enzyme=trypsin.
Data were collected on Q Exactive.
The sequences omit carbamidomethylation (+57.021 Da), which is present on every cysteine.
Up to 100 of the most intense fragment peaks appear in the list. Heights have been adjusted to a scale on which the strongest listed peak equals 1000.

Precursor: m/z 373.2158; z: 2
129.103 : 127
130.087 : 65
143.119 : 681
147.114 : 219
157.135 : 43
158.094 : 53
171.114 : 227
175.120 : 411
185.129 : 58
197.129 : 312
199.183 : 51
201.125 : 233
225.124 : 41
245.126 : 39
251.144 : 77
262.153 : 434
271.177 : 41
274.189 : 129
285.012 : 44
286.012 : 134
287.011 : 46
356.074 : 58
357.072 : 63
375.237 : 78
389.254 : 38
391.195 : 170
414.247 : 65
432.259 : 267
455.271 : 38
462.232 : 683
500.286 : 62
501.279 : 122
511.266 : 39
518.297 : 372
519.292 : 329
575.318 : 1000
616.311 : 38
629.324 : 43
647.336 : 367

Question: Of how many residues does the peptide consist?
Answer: It contains 7 residues.

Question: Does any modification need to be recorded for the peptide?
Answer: No, there is none to report.

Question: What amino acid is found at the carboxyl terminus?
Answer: That is arginine (R).

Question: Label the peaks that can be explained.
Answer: 175.12: y1 +R; 262.15: y2 +S; 391.20: y3 +E; 462.23: y4 +A; 575.32: y5 +I; 171.11: b2 +AV; 158.09: y1-NH3; 245.13: y2-NH3; 143.12: a2; 157.14: int(IA-CO); 185.13: int(IA)

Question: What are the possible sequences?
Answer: AVIAESR 98%